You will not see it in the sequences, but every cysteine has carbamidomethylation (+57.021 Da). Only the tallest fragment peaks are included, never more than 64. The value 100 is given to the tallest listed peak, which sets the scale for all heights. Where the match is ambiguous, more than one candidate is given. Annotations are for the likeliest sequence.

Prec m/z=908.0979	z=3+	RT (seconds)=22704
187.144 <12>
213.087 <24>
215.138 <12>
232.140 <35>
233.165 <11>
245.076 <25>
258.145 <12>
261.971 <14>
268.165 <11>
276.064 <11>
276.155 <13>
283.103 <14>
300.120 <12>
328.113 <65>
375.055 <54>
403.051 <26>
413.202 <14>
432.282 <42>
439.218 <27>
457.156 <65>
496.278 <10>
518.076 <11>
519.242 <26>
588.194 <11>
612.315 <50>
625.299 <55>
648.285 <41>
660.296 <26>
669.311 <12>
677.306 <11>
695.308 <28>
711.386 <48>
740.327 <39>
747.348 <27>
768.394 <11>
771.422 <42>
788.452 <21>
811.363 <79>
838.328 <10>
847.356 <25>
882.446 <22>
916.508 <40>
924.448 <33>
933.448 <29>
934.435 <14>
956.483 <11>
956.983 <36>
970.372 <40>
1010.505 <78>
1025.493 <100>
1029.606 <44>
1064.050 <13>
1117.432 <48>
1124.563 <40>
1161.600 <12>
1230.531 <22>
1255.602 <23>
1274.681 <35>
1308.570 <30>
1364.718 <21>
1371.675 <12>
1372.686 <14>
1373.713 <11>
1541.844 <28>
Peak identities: 1117.432 = b9; 1029.606 = y9; 771.422 = y7-NH3; 432.282 = y4; 970.372 = b8; 916.508 = y8; 695.308 = b6; 847.356 = b14^2; 1230.531 = b10; 788.452 = y7; 283.103 = b5-NH3^2; 677.306 = b6-H2O; 838.328 = b7-NH3
Candidates:
1) HNDSQLCDFLEGNYLQEQVTAIK, high
Precursor error: +0.5 ppm
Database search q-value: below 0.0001
Measured neutral mass: 2721.272 Da
Order taken from the database: H1-L6, C7-D8, E11-Y14, E17-V19, T20-K23
Likely co-fragmented peptide: FIDHVVGNQPDDEMVTIADWYEK/3 at m/z 907.75, with 276.155 = y2; 439.218 = y3; 612.315 = b5; 625.299 = y4; 711.386 = b6; 740.327 = y5; 811.363 = y6; 882.446 = b8; 924.448 = y7; 1010.505 = b9; 1025.493 = y8; 1124.563 = y9; 1255.602 = y10

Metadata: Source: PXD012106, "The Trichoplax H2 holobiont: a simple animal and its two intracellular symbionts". The sample comes from Trichoplax sp. H2. Protein cleavage by trypsin. The peptide ions were fragmented by HCD; the mass spectrometer was Q Exactive.